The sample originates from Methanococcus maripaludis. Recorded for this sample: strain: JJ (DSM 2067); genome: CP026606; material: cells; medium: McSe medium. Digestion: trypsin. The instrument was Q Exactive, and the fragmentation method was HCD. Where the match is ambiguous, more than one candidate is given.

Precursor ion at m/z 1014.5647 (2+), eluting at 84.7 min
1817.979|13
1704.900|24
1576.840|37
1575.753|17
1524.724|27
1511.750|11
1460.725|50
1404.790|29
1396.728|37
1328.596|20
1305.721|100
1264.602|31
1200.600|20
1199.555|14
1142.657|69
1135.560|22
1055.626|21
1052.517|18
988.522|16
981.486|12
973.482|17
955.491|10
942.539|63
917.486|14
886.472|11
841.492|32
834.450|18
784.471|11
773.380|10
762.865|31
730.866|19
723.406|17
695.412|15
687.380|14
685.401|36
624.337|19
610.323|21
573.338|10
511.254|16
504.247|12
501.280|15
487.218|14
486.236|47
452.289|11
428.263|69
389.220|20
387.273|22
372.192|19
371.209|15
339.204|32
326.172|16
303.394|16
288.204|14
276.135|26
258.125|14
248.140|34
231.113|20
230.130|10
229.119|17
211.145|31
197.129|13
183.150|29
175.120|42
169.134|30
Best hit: LPIQD[+57.0215]VYSITGVGTVPVGR, high
Chemical formula: C91H150N24O28
Explained intensity: 51%
Cleavages seen: 13 of 18
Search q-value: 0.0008
From protein: Elongation factor 1-alpha (tuf, Q6LXI1)
Protein's organism: Methanococcus maripaludis
Measured neutral mass: 2027.115 Da
Order not shown by the fragments: L1-P2, G13-V15, P16-G18
Ion assignments:
ion	m/z
y13	1305.721
y12	1142.657
y4	428.263
y10	942.539
y1	175.120
y15	1576.840
y7	685.401
internal-PIQ	339.204
y9	841.492
b2	211.145
internal-VP-CO	169.134
a2	183.150
y14	1404.790
y16	1704.900
internal-PIQD[+57.0215]V	610.323
y11	1055.626
b5	624.337
b6	723.406
internal-PIQD[+57.0215]	511.254
a6	695.412
internal-VP	197.129
y17	1817.979
y8	784.471
b4	452.289
b7	886.472
b8-H2O	955.491